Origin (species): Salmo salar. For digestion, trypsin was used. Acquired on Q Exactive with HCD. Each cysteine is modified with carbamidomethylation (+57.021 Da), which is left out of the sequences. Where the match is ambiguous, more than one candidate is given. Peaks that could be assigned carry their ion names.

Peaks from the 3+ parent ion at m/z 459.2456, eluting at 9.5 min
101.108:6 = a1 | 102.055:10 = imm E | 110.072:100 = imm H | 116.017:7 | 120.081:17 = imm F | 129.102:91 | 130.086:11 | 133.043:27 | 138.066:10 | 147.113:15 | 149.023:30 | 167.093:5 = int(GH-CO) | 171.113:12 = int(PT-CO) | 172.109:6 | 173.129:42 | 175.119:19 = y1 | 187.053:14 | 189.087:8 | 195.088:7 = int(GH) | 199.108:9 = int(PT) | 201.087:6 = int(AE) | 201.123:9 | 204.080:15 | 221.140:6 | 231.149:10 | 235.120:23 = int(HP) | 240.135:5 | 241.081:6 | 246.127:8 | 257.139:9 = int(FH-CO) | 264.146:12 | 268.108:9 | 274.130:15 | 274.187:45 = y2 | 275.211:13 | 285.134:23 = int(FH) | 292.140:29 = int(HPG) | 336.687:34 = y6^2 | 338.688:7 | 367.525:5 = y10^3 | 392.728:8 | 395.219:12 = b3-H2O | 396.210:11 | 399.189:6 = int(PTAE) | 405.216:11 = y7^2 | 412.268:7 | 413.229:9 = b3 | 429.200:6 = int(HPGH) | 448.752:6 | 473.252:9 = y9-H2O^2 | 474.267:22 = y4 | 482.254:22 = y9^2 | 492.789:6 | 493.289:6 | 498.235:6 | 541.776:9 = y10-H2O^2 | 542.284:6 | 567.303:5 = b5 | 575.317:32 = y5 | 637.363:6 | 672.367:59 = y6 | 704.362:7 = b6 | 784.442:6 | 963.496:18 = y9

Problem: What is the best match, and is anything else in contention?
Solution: KFHPGHPTAEVR 99%